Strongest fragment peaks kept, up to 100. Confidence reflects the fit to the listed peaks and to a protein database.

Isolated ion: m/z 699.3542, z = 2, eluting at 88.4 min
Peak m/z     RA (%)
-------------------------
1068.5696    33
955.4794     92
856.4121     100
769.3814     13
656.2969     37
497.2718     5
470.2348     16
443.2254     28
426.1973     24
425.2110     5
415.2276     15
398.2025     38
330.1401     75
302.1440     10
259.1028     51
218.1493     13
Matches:
1. SGNALVSLGEHDAK [very high, 99%]
Error: -0.6 ppm | Neutral mass: 1396.694 Da
Peak assignments:
| m/z | ion |
|---|---|
| 218.1493 | y2 |
| 259.1028 | b3 |
| 302.1440 | a4 |
| 330.1401 | b4 |
| 415.2276 | a5 |
| 425.2110 | b5-H2O |
| 426.1973 | b5-NH3 |
| 443.2254 | b5 |
| 470.2348 | y4 |
| 656.2969 | y6 |
| 769.3814 | y7 |
| 856.4121 | y8 |
| 955.4794 | y9 |
| 1068.5696 | y10 |

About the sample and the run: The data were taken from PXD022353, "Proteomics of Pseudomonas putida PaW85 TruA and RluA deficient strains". This sample is of Pseudomonas putida KT2440 origin. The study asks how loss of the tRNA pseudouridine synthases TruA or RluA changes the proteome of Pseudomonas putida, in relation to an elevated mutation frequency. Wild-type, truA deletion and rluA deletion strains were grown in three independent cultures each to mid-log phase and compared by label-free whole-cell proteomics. The sample: strain: PaW85 (KT2440 isogenic); material: whole cells; genotype: rluA deletion; medium: M9 glucose + casamino acids; time: mid-log phase. The digestion used trypsin. The mass spectrometer was LTQ Orbitrap XL.